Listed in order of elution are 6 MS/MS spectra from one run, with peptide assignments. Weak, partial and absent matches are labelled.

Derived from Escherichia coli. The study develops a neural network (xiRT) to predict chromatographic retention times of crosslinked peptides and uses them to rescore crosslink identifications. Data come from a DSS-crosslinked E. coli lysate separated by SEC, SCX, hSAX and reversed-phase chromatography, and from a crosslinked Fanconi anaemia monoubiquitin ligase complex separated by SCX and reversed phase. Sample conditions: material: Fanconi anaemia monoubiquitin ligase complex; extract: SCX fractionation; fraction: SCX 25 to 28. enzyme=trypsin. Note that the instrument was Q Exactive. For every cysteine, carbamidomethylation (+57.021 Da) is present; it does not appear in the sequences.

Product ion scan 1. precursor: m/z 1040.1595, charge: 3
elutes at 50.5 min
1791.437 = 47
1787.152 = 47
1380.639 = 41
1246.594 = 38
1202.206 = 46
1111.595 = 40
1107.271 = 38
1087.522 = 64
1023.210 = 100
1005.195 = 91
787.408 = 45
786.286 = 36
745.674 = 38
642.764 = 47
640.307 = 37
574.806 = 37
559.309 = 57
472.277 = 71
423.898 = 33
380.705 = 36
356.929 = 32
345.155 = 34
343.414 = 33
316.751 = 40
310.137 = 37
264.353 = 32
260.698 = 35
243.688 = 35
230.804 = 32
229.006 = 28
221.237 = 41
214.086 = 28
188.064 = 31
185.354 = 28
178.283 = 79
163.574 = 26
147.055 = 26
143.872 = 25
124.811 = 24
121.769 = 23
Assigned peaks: y4 = 472.277, y5 = 559.309, b7 = 787.408, b10 = 1087.522, y11-H2O²⁺ = 640.307
Possible identities:
1. APGRYELQGDNIFM(+15.99)NVM(+15.99)TFNTQSPVEK, probability 60%
2. anything else, probability 40%

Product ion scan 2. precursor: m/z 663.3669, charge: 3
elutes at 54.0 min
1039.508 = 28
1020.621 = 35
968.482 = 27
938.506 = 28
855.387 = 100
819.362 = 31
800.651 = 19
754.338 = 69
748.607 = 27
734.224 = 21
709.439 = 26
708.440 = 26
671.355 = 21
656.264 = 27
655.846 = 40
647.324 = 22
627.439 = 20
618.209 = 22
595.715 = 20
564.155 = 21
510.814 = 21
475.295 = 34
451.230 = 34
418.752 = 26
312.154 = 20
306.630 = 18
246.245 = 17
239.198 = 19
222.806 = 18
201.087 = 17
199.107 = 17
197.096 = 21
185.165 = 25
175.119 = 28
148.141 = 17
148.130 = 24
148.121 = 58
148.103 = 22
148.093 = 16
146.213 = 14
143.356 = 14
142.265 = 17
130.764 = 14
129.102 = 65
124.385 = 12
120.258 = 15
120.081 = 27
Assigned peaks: y1 = 175.119, y3 = 451.230, y6 = 754.338, y7 = 855.387, y9 = 1039.508, b6 = 708.440, b8²⁺ = 475.295, b9 = 1020.621, b9²⁺ = 510.814, immonium F = 120.081
Possible identities:
1. LPIRVELQALTTSDFER, probability 90%

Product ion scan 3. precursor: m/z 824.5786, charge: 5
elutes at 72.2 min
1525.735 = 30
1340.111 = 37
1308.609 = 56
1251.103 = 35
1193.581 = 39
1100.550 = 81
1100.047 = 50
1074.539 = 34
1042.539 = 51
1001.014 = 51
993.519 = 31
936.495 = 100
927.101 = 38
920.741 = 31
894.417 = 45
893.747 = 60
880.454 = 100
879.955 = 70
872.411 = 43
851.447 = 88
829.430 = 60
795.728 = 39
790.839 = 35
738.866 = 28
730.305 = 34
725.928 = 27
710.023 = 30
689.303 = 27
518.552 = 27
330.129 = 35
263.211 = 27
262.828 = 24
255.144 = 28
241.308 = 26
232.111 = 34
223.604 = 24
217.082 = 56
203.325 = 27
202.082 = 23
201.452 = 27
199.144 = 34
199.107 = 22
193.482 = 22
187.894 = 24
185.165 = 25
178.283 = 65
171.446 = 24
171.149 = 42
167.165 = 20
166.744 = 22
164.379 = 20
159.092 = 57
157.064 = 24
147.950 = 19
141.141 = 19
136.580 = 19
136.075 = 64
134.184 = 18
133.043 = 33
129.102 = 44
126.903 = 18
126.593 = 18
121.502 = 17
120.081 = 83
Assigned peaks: y7 = 851.447, y14²⁺ = 829.430, y15²⁺ = 879.955, y16²⁺ = 936.495, y17²⁺ = 1001.014, y18²⁺ = 1074.539, y22²⁺ = 1340.111, y22³⁺ = 893.747, b2 = 217.082, y2-NH3 = 255.144, y18-CH4SO²⁺ = 1042.539, int(VDD) = 330.129, immonium F = 120.081, immonium C(cam) = 133.043, immonium Y = 136.075, immonium W = 159.092, y15²⁺ iso1 = 880.454
Possible identities:
1. TDGSPTYNFCVVVDDWDM(+15.99)EITHVIRGEDHINNTPR, probability 60%
2. anything else, probability 40%

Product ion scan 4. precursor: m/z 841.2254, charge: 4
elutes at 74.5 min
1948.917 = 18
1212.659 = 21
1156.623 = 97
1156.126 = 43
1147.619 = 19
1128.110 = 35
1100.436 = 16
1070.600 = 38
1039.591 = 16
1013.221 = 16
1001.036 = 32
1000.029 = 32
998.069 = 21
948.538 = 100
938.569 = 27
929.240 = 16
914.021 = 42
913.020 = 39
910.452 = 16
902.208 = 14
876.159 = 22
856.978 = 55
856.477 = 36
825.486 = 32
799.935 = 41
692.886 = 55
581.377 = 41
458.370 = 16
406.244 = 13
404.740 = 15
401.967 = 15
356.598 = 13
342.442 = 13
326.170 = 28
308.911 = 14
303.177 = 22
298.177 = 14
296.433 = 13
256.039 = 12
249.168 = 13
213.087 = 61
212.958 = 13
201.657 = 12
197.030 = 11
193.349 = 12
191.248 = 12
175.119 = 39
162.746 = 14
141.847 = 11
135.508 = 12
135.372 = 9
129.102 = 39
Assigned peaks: y1 = 175.119, y2 = 303.177, y12²⁺ = 692.886, y14²⁺ = 799.935, y15²⁺ = 856.477, y16²⁺ = 913.020, y17²⁺ = 948.538, y18²⁺ = 998.069, y22²⁺ = 1156.126, y23²⁺ = 1212.659, y30³⁺ = 1013.221, b9 = 825.486, b10 = 938.569, y22-NH3²⁺ = 1147.619, y15²⁺ iso1 = 856.978, y22²⁺ iso1 = 1156.623
Possible identities:
1. KVPGISAATILGDGSVALIVDVSALQAINREQR, probability 90%

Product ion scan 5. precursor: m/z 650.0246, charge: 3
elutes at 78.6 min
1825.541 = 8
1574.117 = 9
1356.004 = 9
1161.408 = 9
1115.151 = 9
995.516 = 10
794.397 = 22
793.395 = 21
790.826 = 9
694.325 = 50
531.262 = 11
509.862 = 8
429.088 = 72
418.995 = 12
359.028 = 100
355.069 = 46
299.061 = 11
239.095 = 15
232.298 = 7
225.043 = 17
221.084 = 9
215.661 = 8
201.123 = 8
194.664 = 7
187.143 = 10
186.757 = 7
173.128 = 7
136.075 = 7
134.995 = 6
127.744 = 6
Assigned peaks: y4 = 531.262, y5 = 694.325, y6 = 793.395, b2 = 201.123, a2 = 173.128, immonium Y = 136.075
Possible identities:
1. LSLWTGLLATVVYNQNR, probability 90%

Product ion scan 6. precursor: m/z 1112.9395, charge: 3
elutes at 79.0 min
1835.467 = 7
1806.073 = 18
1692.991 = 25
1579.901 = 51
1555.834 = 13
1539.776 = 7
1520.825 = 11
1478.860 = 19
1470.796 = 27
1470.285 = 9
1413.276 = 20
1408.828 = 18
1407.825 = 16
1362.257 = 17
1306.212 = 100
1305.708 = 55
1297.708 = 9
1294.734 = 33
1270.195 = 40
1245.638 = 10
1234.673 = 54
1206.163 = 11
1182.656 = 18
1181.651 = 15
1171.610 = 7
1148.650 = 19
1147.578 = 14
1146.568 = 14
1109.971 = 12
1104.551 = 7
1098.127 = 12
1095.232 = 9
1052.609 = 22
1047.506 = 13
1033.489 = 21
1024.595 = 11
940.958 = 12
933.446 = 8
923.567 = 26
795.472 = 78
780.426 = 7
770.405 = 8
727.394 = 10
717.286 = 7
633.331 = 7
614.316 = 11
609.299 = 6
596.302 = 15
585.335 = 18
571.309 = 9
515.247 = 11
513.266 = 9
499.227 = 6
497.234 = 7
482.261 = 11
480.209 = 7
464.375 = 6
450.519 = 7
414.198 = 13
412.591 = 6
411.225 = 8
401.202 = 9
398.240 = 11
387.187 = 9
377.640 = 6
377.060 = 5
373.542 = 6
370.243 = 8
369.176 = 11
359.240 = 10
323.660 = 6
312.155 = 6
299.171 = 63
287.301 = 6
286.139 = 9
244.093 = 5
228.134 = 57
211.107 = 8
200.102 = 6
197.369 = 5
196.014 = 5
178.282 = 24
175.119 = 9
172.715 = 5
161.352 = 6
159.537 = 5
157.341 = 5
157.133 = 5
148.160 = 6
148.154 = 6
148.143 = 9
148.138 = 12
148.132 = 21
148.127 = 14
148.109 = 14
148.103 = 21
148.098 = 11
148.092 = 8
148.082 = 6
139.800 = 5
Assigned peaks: y1 = 175.119, y3 = 359.240, y5 = 585.335, y7 = 795.472, y8 = 923.567, y9 = 1052.609, y10 = 1181.651, y11 = 1294.734, y12 = 1407.825, y13 = 1478.860, y14 = 1579.901, y15 = 1692.991, y16 = 1806.073, y19²⁺ = 1024.595, y20²⁺ = 1098.127, y21²⁺ = 1148.650, y22²⁺ = 1206.163, y23²⁺ = 1234.673, y24²⁺ = 1270.195, y25²⁺ = 1305.708, y26²⁺ = 1362.257, y28²⁺ = 1470.285, b2 = 228.134, b3 = 299.171, b4 = 398.240, b5 = 513.266, b6 = 614.316, b7 = 727.394, b2-NH3 = 211.107, b6-H2O = 596.302, b8-H2O = 780.426, a4 = 370.243, int(QA) = 200.102, int(AGD) = 244.093, int(AVD) = 286.139, int(EEK-H2O) = 369.176, int(EEK) = 387.187, int(DTIA) = 401.202, int(LPEA) = 411.225, int(QAVD) = 414.198, y10 iso1 = 1182.656, y25²⁺ iso1 = 1306.212, y12 iso1 = 1408.828, y28²⁺ iso1 = 1470.796
Possible identities:
1. VQAVDTIAAGDTFNGALITALLEEKPLPEAIR, probability 99%